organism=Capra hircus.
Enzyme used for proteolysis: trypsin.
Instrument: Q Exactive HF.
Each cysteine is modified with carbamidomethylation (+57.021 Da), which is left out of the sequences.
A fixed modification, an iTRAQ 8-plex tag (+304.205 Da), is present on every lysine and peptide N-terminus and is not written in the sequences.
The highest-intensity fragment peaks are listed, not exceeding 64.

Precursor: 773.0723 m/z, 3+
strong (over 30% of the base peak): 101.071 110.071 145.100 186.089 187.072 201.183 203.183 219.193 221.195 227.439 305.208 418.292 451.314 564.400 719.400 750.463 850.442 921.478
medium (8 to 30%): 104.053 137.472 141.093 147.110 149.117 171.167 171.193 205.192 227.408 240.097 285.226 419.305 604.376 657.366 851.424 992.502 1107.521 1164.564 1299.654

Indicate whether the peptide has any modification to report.
No reportable modification.

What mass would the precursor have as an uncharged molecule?
That works out to 2316.195 Da: (m/z − 1.00728) × 3.

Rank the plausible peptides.
LWDMAADGQQFGEIK
Estimated confidence: 99%

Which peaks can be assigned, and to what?
451.31 [y1], 564.40 [y2], 750.46 [y4], 418.29 [b1], 604.38 [b2], 719.40 [b3], 850.44 [b4], 921.48 [b5], 992.50 [b6], 1164.56 [b8], 187.07 [internal AD], 101.07 [Q immonium], 104.05 [M immonium]

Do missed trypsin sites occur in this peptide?
There are none.